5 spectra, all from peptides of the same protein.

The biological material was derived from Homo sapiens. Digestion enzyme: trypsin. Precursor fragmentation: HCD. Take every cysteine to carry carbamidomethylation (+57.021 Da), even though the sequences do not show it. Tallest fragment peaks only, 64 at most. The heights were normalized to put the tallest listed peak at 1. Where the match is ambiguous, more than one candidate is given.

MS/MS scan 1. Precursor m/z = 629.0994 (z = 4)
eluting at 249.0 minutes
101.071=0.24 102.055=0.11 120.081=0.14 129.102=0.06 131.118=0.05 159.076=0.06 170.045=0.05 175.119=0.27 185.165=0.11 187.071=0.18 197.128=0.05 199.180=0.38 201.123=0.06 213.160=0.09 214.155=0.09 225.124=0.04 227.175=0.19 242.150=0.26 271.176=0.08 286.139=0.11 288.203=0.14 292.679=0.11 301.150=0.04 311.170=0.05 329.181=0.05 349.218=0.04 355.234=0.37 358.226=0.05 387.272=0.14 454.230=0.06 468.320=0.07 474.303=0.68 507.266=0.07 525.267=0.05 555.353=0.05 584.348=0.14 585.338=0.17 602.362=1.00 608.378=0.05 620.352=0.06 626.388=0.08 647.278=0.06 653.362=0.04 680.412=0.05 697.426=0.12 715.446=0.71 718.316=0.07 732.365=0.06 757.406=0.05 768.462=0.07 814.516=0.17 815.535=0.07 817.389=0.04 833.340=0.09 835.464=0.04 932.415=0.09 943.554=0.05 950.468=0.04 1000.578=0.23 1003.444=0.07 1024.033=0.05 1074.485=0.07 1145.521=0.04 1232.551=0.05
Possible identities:
1) LLQLSAAAVDKGCSVGEVLQSVLR (prob. 99%)
Assigned peaks: 101.07 (immonium Q), 102.06 (immonium E), 159.08 (int. SA), 175.12 (y_1), 185.17 (int. VL-CO), 187.07 (int. GE), 199.18 (a_2), 201.12 (int. LS), 213.16 (int. VL), 214.16 (int. LQ-CO), 227.18 (b_2), 242.15 (int. LQ), 271.18 (y_2-NH3), 286.14 (int. AVD), 288.20 (y_2), 292.68 (y_5-H2O++), 301.15 (int. DKG), 311.17 (int. QLS-H2O), 329.18 (int. QLS), 349.22 (y_6-H2O++), 355.23 (b_3), 358.23 (y_6++), 387.27 (y_3), 468.32 (b_4), 474.30 (y_4), 555.35 (b_5), 585.34 (y_5-NH3), 602.36 (y_5), 608.38 (b_6-H2O), 626.39 (b_6), 697.43 (b_7), 715.45 (y_6), 757.41 (b_15++), 768.46 (b_8), 814.52 (y_7), 943.55 (y_8), 1000.58 (y_9)

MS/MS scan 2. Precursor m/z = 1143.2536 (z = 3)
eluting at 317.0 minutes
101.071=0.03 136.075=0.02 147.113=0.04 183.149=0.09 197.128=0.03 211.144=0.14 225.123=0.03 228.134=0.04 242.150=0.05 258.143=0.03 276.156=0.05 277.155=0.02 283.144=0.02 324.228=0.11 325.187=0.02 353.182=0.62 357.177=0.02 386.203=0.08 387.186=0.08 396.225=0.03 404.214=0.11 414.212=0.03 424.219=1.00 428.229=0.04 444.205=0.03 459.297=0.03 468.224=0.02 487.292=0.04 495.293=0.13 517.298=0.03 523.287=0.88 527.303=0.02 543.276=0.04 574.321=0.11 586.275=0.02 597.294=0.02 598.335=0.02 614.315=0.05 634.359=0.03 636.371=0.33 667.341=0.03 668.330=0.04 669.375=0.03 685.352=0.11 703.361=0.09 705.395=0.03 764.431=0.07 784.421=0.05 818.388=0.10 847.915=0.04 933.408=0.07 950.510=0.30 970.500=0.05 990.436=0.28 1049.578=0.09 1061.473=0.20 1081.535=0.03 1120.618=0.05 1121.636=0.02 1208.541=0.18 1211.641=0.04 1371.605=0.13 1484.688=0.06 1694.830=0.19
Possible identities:
1) (pyro)-QLQAVLQWVAASELNVPILYFAGDDEGIQEK (prob. 99%)
Assigned peaks: 101.07 (immonium Q), 136.08 (immonium Y), 147.11 (y_1), 183.15 (int. PI-CO), 197.13 (a_2), 211.14 (int. PI), 225.12 (b_2), 228.13 (int. LN), 242.15 (int. LQ), 258.14 (y_2-H2O), 276.16 (y_2), 277.16 (int. LY), 324.23 (int. PIL), 325.19 (a_3), 353.18 (b_3), 357.18 (int. ELN), 386.20 (y_3-H2O), 387.19 (y_3-NH3), 396.23 (a_4), 404.21 (y_3), 414.21 (int. QWV), 424.22 (b_4), 428.23 (int. LQW), 444.21 (int. SELN), 487.29 (int. PILY), 495.29 (a_5), 517.30 (y_4), 523.29 (b_5), 574.32 (y_5), 634.36 (int. PILYF), 636.37 (b_6), 685.35 (y_6-H2O), 703.36 (y_6), 705.40 (int. PILYFA), 764.43 (b_7), 818.39 (y_7), 847.92 (y_15++), 933.41 (y_8), 950.51 (b_8), 990.44 (y_9), 1049.58 (b_9), 1061.47 (y_10), 1120.62 (b_10), 1208.54 (y_11), 1371.61 (y_12), 1484.69 (y_13), 1694.83 (y_15)

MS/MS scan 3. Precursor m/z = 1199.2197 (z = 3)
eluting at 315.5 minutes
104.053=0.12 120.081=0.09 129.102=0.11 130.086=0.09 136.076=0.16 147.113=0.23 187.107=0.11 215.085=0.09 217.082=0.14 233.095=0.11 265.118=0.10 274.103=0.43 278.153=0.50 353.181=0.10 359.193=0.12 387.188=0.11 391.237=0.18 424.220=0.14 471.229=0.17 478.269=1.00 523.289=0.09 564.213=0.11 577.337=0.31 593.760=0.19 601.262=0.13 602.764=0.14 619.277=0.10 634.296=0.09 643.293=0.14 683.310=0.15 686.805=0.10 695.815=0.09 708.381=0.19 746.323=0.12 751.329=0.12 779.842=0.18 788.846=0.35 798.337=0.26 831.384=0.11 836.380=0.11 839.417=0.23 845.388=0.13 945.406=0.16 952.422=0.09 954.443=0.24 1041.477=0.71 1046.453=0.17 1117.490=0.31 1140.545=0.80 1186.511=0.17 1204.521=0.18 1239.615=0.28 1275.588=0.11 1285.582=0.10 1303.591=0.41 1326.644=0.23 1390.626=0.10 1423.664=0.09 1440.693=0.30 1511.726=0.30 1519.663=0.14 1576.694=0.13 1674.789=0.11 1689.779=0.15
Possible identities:
1) GQERPDDFTASVSEGIMTYANSVVSDMMVSIMK (prob. 99%)
Assigned peaks: 104.05 (immonium M), 120.08 (immonium F), 129.10 (y_1-H2O), 130.09 (y_1-NH3), 136.08 (immonium Y), 147.11 (y_1), 187.11 (int. SV), 215.09 (int. MT-H2O), 217.08 (int. SE), 233.10 (int. MT), 265.12 (int. TY), 274.10 (int. SEG), 278.15 (y_2), 359.19 (int. TASV), 387.19 (int. SEGI), 391.24 (y_3), 471.23 (b_4), 478.27 (y_4), 577.34 (y_5), 593.76 (b_11-H2O++), 602.76 (b_11++), 643.29 (b_12-H2O++), 683.31 (b_6), 686.81 (b_13-H2O++), 695.82 (b_13++), 708.38 (y_6), 751.33 (b_14-H2O++), 779.84 (b_15-H2O++), 788.85 (b_15++), 798.34 (b_7), 836.38 (b_16-H2O++), 839.42 (y_7), 845.39 (b_16++), 945.41 (b_8), 952.42 (b_18-H2O++), 954.44 (y_8), 1041.48 (y_9), 1046.45 (b_9), 1117.49 (b_10), 1140.55 (y_10), 1186.51 (b_11-H2O), 1204.52 (b_11), 1239.62 (y_11), 1275.59 (a_12), 1285.58 (b_12-H2O), 1303.59 (b_12), 1326.64 (y_12), 1390.63 (b_13), 1423.66 (y_13-NH3), 1440.69 (y_13), 1511.73 (y_14), 1519.66 (b_14), 1576.69 (b_15), 1674.79 (y_15), 1689.78 (b_16)

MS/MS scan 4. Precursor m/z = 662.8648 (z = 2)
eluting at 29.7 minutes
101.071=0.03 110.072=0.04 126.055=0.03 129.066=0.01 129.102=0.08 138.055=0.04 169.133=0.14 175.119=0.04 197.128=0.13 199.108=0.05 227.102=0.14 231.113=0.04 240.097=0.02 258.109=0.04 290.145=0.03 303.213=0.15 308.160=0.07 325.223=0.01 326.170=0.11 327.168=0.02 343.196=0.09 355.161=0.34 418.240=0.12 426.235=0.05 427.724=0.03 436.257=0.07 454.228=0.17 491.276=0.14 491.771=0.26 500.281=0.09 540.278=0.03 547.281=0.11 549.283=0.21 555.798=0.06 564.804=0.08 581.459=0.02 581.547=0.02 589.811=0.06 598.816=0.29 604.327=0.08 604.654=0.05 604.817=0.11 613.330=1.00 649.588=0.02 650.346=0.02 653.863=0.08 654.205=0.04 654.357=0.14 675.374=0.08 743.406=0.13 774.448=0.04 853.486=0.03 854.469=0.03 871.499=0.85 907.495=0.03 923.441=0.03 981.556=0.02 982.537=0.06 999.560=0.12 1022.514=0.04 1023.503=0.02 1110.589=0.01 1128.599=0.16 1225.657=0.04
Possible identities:
1) VPEQPVKEDRK (prob. 99%)
Assigned peaks: 101.07 (immonium Q), 129.10 (y_1-H2O), 169.13 (a_2), 197.13 (b_2), 199.11 (int. PE-CO), 227.10 (int. PE), 240.10 (int. EQ-H2O), 258.11 (int. EQ), 303.21 (y_2), 308.16 (b_3-H2O), 325.22 (int. PVK), 326.17 (b_3), 355.16 (int. PEQ), 418.24 (y_3), 426.24 (a_4), 436.26 (y_7++), 454.23 (b_4), 491.28 (y_8-H2O++), 491.77 (y_8-NH3++), 500.28 (y_8++), 547.28 (y_4), 555.80 (y_9-H2O++), 564.80 (y_9++), 589.81 (b_10++), 604.33 (y_10-H2O++), 604.82 (y_10-NH3++), 613.33 (y_10++), 650.35 (b_6), 653.86 (precursor-H2O++), 654.36 (precursor-NH3++), 675.37 (y_5), 774.45 (y_6), 853.49 (y_7-H2O), 854.47 (y_7-NH3), 871.50 (y_7), 907.50 (b_8), 981.56 (y_8-H2O), 982.54 (y_8-NH3), 999.56 (y_8), 1022.51 (b_9), 1110.59 (y_9-H2O), 1128.60 (y_9), 1225.66 (y_10)

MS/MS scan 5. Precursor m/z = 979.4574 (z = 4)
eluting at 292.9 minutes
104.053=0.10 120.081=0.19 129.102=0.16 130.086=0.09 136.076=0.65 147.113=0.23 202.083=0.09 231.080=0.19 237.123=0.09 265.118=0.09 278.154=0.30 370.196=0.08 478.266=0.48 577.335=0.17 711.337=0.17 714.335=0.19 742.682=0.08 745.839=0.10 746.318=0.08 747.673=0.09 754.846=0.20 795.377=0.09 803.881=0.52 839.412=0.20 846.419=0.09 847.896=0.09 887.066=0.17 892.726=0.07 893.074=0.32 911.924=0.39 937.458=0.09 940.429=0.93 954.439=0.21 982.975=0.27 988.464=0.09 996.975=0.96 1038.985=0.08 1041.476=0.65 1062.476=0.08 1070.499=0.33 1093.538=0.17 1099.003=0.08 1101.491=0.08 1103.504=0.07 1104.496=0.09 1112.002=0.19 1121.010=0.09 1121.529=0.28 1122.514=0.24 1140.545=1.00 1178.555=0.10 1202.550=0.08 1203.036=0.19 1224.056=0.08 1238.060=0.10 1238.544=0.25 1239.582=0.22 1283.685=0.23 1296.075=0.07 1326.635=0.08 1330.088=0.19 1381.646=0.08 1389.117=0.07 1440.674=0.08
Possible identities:
1) FRGQERPDDFTASVSEGIM(ox)TYANSVVSDMMVSIMK (prob. 99%)
Assigned peaks: 104.05 (immonium M), 120.08 (immonium F), 129.10 (y_1-H2O), 130.09 (y_1-NH3), 136.08 (immonium Y), 147.11 (y_1), 202.08 (int. NS), 237.12 (int. TY-CO), 265.12 (int. TY), 278.15 (y_2), 478.27 (y_4), 577.34 (y_5), 745.84 (b_13-NH3++), 747.67 (b_20+++), 795.38 (b_14-NH3++), 803.88 (b_14++), 839.41 (y_7), 892.73 (b_24+++), 911.92 (b_16++), 940.43 (b_17++), 954.44 (y_8), 988.46 (b_18-NH3++), 996.98 (b_18++), 1041.48 (y_9), 1070.50 (b_19++), 1101.49 (b_9), 1112.00 (b_20-H2O++), 1121.01 (b_20++), 1122.51 (y_10-H2O), 1140.55 (y_10), 1202.55 (b_21++), 1238.06 (b_22++), 1239.58 (y_23-NH3++), 1326.64 (y_12), 1330.09 (b_24-NH3++), 1440.67 (y_13)

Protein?
A-kinase anchor protein 3 (AKAP3, O75969).

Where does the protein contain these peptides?
FRGQERPDDFTASVSEGIMTYANSVVSDMMVSIMK (268-302), GQERPDDFTASVSEGIMTYANSVVSDMMVSIMK (270-302), VPEQPVKEDRK (617-627), QLQAVLQWVAASELNVPILYFAGDDEGIQEK (772-802), LLQLSAAAVDKGCSVGEVLQSVLR (803-826).

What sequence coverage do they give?
101 of 853 residues, which is 12%.